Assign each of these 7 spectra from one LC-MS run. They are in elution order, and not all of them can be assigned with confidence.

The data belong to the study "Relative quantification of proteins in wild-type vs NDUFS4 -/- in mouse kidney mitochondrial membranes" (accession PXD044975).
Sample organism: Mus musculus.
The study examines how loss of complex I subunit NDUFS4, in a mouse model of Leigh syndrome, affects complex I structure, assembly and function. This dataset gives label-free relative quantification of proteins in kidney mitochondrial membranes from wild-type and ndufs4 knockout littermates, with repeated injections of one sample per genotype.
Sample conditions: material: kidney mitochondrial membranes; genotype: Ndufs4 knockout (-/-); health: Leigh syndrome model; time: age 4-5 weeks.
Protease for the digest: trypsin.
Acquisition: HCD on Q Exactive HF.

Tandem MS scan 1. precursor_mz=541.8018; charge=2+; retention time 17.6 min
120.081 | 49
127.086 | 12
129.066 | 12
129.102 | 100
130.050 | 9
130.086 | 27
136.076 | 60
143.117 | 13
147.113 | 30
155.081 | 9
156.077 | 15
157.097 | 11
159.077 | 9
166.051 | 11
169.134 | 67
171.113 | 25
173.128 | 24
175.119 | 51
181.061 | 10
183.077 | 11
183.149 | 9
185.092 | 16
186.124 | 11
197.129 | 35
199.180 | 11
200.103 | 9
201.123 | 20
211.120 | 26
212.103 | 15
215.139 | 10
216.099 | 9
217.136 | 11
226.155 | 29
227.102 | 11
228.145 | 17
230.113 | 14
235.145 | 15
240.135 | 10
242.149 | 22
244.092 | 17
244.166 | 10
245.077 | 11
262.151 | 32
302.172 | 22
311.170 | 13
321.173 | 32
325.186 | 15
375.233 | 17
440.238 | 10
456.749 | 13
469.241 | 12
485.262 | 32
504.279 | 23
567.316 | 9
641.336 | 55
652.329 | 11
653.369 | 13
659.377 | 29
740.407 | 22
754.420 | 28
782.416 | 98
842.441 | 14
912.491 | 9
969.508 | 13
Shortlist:
1. IGATVHELSR, very strong, 99%
Molecular formula: C46H79N15O15; Measured neutral mass: 1081.589 Da
Ions assigned: y5 641.336, y1 175.119, y9^2 485.262, y2 262.151, y5^2 321.173, b2 171.113, y4 504.279, b3 242.149, y6 740.407, y3 375.233, b4-H2O 325.186, GAT-H2O internal 212.103, GAT internal 230.113, y9 969.508, a2 143.117, y8^2 456.749, y8 912.491

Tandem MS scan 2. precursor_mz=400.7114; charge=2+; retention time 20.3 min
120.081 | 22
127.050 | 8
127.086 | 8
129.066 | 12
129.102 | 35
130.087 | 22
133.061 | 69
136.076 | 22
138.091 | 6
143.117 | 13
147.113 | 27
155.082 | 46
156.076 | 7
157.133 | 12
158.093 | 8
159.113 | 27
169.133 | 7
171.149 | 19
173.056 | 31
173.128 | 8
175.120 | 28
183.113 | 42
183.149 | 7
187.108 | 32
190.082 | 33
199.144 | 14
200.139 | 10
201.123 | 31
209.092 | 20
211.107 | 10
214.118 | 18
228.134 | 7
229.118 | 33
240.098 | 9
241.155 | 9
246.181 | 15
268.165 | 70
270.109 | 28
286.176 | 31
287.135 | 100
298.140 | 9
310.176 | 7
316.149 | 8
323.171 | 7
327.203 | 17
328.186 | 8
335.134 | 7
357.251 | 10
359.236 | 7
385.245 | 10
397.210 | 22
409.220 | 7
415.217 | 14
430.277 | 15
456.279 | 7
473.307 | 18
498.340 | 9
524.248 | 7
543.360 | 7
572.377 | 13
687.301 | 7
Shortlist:
1. VSVVEPGN, very strong, 99%
Molecular formula: C34H57N9O13; Measured neutral mass: 799.408 Da
Ions assigned: y3 287.135, b3-H2O 268.165, y1 133.061, y2 190.082, b2 187.108, b3 286.176, y2-NH3 173.056, y3-NH3 270.109, a2 159.113, SVVE internal 415.217, b4 385.245, a4 357.251, VVE internal 328.186, VVE-H2O internal 310.176

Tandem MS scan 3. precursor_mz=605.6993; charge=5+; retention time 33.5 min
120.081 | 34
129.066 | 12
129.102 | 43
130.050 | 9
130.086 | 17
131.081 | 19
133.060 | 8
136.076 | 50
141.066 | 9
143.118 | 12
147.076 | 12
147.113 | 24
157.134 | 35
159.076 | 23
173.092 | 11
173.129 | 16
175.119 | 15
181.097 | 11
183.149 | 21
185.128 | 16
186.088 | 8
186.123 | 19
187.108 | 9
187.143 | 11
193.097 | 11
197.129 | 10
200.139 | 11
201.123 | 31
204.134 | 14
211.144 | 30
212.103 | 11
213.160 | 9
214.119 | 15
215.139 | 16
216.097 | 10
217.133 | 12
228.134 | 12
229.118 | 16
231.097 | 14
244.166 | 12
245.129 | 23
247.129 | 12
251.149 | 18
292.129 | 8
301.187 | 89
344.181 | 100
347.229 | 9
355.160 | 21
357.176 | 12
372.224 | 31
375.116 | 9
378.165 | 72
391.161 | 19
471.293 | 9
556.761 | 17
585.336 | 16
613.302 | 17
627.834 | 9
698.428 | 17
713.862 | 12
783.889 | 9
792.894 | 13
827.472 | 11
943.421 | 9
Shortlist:
1. KNHKEEMSQLTGQN(+0.98)SGDVNVEINVAPGK, moderate, 80%
2. other, very weak, 20%
Measured neutral mass: 3023.460 Da
Ions assigned: y3 301.187, y1-H2O 129.102, y4 372.224, y1 147.113, y2-H2O 186.123, y7 698.428, b10^2 613.302, y1-NH3 130.086, b9^2 556.761, y6 585.336, y2 204.134, EIN internal 357.176, y8 827.472, N(+0.98)SGD internal 375.116, y5 471.293, b17^2 943.421, y12^2 627.834, y2-NH3 187.108

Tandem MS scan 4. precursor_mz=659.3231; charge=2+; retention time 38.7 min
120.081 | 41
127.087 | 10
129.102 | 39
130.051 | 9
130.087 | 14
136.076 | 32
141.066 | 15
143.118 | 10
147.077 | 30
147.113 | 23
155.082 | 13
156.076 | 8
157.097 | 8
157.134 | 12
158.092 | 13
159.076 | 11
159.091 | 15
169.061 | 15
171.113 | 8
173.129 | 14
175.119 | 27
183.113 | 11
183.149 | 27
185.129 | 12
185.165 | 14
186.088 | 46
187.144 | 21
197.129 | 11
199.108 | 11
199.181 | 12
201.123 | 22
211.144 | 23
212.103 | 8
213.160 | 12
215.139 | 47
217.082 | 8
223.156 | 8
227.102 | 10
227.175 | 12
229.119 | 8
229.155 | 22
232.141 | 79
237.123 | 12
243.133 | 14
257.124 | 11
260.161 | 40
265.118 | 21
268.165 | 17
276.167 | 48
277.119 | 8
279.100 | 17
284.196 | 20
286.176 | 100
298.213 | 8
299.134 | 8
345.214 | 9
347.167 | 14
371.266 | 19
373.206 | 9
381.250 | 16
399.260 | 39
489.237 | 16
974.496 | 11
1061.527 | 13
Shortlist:
1. ANASGNWEELVK, moderate, 65%
2. other, very weak, 35%
Measured neutral mass: 1316.632 Da
Ions assigned: b2 186.088, y1-H2O 129.102, y1 147.113, y2-NH3 229.155, b2-NH3 169.061, immonium W 159.091, y1-NH3 130.087, y9 1061.527, a2 158.092, b3 257.124, y8 974.496

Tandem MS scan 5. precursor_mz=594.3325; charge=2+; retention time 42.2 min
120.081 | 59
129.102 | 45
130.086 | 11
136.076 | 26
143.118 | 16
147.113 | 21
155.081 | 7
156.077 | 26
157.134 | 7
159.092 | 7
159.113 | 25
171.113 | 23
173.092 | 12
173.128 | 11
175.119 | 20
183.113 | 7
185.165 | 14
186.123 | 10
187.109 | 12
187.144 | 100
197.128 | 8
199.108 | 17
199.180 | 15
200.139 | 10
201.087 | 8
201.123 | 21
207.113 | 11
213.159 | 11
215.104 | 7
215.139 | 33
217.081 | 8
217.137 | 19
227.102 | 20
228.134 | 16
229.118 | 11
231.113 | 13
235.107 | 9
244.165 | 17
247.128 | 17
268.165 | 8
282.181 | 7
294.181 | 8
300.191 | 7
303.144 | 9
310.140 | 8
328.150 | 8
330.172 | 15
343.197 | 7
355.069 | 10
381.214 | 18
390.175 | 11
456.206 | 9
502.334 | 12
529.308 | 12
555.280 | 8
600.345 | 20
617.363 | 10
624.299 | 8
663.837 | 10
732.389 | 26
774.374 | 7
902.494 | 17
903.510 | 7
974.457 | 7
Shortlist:
1. ATLGIN(+0.98)DTLIR, strong, 90%
Molecular formula: C51H90N14O18; Measured neutral mass: 1186.650 Da
Ions assigned: y6 732.389, y1 175.119, y8 902.494, y4 502.334, b2 173.092, y5 617.363, b3-H2O 268.165, b4 343.197, b2-H2O 155.081

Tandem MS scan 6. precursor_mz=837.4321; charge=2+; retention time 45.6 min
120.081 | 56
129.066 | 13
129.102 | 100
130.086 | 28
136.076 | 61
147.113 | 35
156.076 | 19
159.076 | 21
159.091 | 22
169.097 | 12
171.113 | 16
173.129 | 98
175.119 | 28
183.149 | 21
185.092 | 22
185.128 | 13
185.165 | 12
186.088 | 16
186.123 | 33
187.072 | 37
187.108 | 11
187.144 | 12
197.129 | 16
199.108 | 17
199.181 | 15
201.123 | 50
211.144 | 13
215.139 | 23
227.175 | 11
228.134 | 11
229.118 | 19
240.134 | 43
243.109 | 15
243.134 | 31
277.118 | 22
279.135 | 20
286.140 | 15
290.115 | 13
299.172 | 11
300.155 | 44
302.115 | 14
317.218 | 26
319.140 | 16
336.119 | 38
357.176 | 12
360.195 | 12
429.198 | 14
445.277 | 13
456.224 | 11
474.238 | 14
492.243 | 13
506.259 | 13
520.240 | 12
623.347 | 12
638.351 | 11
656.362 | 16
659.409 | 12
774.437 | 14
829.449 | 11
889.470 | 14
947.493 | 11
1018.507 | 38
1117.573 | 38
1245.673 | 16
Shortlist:
1. DALEKVEDDTLQGLK, very strong, 99%
Molecular formula: C71H120N18O28; Measured neutral mass: 1672.850 Da
Ions assigned: y1-H2O 129.102, b3 300.155, y10 1117.573, y9 1018.507, b2 187.072, y1 147.113, y1-NH3 130.086, y3 317.218, a2 159.076, b6 656.362, y11 1245.673, b4 429.198, y7 774.437, y8 889.470, y4 445.277, y6 659.409, LQG internal 299.172, b6-H2O 638.351

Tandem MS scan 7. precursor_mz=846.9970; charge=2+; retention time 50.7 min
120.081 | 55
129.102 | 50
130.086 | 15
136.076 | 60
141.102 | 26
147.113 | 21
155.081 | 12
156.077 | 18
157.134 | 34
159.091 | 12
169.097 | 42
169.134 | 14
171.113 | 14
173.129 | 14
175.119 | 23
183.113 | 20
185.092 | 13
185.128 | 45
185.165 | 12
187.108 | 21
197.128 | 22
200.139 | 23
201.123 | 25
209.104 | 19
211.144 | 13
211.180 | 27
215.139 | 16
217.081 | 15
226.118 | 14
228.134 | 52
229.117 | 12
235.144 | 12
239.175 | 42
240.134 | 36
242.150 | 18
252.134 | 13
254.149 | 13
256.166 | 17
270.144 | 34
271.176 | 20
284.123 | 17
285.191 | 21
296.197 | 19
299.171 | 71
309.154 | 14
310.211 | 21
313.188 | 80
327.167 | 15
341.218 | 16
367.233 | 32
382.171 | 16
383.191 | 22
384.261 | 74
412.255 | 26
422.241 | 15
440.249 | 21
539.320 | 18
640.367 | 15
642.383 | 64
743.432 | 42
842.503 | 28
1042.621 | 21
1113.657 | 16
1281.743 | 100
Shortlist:
1. ALAGVPAASLVTPADVIK, very strong, 99%
Molecular formula: C77H133N19O23; Measured neutral mass: 1691.979 Da
Ions assigned: y13 1281.743, b4 313.188, a5 384.261, y6 642.383, AGV internal 228.134, y1-H2O 129.102, b2 185.128, y7 743.432, PAA internal 240.134, TPA internal 270.144, a2 157.134, y8 842.503, b5 412.255, PADV internal 383.191, PAASL internal 440.249, y1 147.113, a4 285.191, y10 1042.621, PAASLV internal 539.320, LAG internal 242.150, PAD internal 284.123, b3 256.166, y11 1113.657, LAGV internal 341.218, PAAS internal 327.167, y1-NH3 130.086, GVP internal 254.149, TPA-H2O internal 252.134